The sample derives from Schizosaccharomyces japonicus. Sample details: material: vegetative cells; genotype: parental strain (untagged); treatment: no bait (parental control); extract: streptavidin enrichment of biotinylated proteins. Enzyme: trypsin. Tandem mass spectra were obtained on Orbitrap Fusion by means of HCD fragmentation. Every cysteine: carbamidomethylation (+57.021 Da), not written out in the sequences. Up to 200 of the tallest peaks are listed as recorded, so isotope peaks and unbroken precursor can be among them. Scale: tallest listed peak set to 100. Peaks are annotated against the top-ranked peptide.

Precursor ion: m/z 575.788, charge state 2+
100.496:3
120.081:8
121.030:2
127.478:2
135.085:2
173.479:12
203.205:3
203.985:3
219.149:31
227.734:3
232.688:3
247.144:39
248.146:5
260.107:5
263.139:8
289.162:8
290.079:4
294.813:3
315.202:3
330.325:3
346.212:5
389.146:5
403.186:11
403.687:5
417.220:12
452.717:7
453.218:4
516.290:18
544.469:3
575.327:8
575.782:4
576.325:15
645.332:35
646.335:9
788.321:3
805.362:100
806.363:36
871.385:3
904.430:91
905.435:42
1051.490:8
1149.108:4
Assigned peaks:
y3+ +GGR 289.162
y4+ +Q 417.220
y5+ +V 516.290
y6+ +E 645.332
y7+ +C 805.362
y7++ 403.186
y8+ +V 904.430
y8++ 452.717
y9+ +F 1051.490
b2+ +VF 247.144
b3+ +V 346.212
a2+ 219.149
int VC 260.107
int CE 290.079
int VCE 389.146
immonium F 120.081
b2+ 13C 248.146
y7++ 13C 403.687
y8++ 13C 453.218
y6+ 13C 646.335
y7+ 13C 806.363
y8+ 13C 905.435
Sequences that fit:
* VFVCEVQGGR [almost certain]
Bonds covered: 7 of 9
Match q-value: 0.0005
Species: Schizosaccharomyces japonicus
Measured neutral mass: 1149.561 Da